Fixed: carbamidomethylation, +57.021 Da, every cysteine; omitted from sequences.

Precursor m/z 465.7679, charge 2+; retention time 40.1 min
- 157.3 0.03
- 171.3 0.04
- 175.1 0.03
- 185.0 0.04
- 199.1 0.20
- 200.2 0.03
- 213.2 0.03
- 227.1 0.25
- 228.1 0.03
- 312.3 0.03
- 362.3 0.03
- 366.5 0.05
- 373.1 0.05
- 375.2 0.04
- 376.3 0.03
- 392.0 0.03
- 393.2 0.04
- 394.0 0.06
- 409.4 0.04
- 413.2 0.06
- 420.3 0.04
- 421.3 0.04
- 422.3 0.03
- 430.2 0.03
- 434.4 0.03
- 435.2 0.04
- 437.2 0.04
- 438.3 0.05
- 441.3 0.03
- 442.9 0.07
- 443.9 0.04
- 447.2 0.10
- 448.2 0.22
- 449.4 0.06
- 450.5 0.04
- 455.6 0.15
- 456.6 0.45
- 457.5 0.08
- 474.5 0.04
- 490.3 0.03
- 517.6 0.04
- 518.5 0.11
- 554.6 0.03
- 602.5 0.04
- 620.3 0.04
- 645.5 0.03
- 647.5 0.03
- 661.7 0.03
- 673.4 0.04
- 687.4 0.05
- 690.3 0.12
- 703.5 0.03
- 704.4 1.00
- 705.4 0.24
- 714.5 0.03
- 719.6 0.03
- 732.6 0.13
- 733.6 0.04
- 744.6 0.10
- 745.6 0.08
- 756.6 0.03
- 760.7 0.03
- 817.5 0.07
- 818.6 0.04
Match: LLGETLER 65%
Observed mass: 929.521 Da
Identified fragments:
| m/z | ion |
|---|---|
| 175.1 | y1 |
| 199.1 | a2 |
| 227.1 | b2 |
| 413.2 | b4 |
| 456.6 | precursor-H2O(2+) |
| 518.5 | y4 |
| 704.4 | y6 |
| 705.4 | y6 13C |
| 756.6 | b7 |
| 817.5 | y7 |
| 818.6 | y7 13C |

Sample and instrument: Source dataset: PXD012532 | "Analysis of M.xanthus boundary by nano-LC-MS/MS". The sample under study is from Myxococcus xanthus DK 1622. Proteomics of Myxococcus xanthus colony boundaries formed between wild-type DK1622 and the incompatible immunity mutant ΔMXAN_0049 on agar plates. Cells from the boundary zone are compared with cells from non-boundary interaction zones (DK1622 against DK1622 and ΔMXAN_0049 against ΔMXAN_0049), with three biological replicates each. enzyme=trypsin. Fragmentation: CID; instrument: LTQ Orbitrap Velos. MS2 resolution: low (0.5 m/z tolerance).